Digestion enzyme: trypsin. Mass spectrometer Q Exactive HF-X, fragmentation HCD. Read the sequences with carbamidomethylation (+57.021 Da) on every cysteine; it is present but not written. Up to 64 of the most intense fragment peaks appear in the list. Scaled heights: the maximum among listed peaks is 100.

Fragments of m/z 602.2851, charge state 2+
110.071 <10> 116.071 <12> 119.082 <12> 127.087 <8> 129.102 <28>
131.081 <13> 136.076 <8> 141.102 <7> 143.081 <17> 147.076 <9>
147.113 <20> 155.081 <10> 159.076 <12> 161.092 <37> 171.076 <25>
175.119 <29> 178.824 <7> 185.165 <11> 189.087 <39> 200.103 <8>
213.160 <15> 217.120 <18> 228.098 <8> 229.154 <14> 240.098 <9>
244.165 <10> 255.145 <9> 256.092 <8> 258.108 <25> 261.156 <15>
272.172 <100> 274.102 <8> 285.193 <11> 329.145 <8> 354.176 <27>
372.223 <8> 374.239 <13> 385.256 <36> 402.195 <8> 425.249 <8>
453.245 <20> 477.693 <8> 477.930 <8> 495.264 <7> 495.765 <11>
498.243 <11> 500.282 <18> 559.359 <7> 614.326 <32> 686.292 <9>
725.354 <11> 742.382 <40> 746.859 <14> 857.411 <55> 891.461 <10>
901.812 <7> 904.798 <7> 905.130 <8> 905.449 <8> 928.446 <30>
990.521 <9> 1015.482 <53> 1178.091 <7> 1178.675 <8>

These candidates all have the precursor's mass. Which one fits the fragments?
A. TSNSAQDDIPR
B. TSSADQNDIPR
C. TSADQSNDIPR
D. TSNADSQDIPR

Chosen: B (TSSADQNDIPR). Series b and y, matched ions: 6 for A, 10 for B, 7 for C and 6 for D.

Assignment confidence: 99%
Identified fragments: [(272.17, "y2"), (857.41, "y7"), (1015.48, "y9"), (742.38, "y6"), (189.09, "b2"), (161.09, "a2"), (385.26, "y3"), (614.33, "y5"), (928.45, "y8"), (175.12, "y1"), (258.11, "b3-H2O"), (171.08, "b2-H2O"), (500.28, "y4"), (131.08, "int SA-CO"), (159.08, "int SA"), (725.35, "y6-NH3"), (255.15, "y2-NH3"), (274.10, "int SAD"), (329.15, "b4-H2O"), (256.09, "int SAD-H2O")]